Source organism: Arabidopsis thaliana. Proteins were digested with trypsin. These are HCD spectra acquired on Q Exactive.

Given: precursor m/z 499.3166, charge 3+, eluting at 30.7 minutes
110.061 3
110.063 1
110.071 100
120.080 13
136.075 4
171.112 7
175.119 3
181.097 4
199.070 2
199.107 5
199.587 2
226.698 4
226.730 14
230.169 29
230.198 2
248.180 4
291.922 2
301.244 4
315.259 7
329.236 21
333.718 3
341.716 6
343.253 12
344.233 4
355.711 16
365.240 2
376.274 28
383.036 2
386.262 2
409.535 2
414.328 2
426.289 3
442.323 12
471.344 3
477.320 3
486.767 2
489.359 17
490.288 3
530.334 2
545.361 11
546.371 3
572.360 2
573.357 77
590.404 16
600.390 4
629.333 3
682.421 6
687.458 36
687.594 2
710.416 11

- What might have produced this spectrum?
    [TMT6plex]-VPFHVPTIK[TMT6plex] | 0.99

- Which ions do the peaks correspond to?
  imm. H	110.071
imm. F	120.080
int PT-CO	171.112
int PT-H2O	181.097
int PT	199.107
whole tag	230.169
a1	301.244
b1	329.236
y4++	344.233
b4++	355.711
y1	376.274
b2	426.289
y2-H2O	471.344
y2	489.359
a3	545.361
a3 13C	546.371
b3	573.357
y3	590.404
a4	682.421
y4	687.458
b4	710.416

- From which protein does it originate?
  Protein RRP6-like 2 (RRP6L2, A9LLI7), residues 188 to 196 (other genes whose proteins hold it: 4).

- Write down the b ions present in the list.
  b1, b2, b3 and b4.